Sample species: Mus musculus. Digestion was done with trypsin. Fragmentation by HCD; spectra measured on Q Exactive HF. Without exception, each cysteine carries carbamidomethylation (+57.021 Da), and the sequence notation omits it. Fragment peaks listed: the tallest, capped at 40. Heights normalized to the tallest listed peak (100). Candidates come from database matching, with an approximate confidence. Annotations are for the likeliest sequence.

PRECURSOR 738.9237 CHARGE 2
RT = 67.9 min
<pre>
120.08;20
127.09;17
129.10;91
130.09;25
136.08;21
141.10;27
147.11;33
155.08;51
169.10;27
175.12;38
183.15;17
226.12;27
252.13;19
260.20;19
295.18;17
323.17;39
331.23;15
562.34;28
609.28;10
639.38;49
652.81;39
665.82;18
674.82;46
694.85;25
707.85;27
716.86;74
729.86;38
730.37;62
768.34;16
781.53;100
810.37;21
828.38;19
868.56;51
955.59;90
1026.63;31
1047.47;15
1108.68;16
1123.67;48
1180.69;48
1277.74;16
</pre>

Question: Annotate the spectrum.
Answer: 175.12 y1 | 226.12 internal-GAP | 252.13 internal-PGP | 323.17 internal-APGP | 562.34 y11 2+ | 639.38 y13 2+ | 781.53 y7 | 868.56 y8 | 955.59 y9 | 1026.63 y10 | 1123.67 y11 | 1180.69 y12 | 1277.74 y13

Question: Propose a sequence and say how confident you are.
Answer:
#1 AGAPGPASSPALLVLR (99%)

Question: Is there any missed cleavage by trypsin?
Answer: Zero missed sites.